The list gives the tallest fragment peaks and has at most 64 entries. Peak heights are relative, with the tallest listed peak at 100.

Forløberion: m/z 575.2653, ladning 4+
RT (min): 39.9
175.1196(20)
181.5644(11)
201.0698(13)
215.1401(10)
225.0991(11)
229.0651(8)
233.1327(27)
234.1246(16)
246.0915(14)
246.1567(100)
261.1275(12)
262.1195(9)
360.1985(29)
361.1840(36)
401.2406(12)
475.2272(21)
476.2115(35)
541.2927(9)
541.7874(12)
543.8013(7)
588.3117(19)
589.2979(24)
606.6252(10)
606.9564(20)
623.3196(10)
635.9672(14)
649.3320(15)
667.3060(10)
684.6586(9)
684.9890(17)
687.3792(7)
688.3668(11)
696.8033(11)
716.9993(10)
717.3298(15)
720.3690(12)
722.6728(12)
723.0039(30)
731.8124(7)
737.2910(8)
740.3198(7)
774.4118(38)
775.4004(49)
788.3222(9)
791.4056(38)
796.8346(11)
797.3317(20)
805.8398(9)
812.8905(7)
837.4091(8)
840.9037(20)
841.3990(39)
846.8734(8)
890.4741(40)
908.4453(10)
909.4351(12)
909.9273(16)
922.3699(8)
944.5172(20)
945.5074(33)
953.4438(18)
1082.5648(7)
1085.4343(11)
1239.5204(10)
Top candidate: MNFSHGSYEYHK[Carbamyl]SVIDNAR
Probability: 0.90
Also possible: none
Chemical formula: C99H144N30O32S
Calculated mass: 2297.0284 Da
Precursor mass error: +1.6 ppm
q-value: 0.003
Measured neutral mass: 2297.032 Da
Residues the ladder does not order: S7-E9
Peak labels:
y1 175.1196
y2 246.1567
y3 360.1985
y4 475.2272
y5 588.3117
y6 687.3792
y7 774.4118
y8 945.5074
y9 1082.5648
y9²⁺ 541.7874
y10²⁺ 623.3196
y13²⁺ 812.8905
y14²⁺ 841.3990
y15²⁺ 909.9273
y15³⁺ 606.9564
y16²⁺ 953.4438
y16³⁺ 635.9672
y17³⁺ 684.9890
y18³⁺ 723.0039
b2 246.0915
b2-NH3 229.0651
b13-H2O²⁺ 797.3317
b14-H2O²⁺ 846.8734
int SH 225.0991
int NF-CO 234.1246
int NF 262.1195

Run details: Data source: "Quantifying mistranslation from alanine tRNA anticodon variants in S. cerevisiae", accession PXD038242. The material is from Saccharomyces cerevisiae. Bead-beating lysis, reduction/alkylation, LysC digestion (or Sulfo-NHS acetylation plus trypsin for Lys variants), C18 stage-tip desalting; C18 nanoLC 95-min gradient, Orbitrap Eclipse data-dependent HCD MS/MS. The sample: material: cells; medium: medium lacking leucine and uracil. enzyme=trypsin. Fragment spectra were generated by HCD and measured on Orbitrap Eclipse.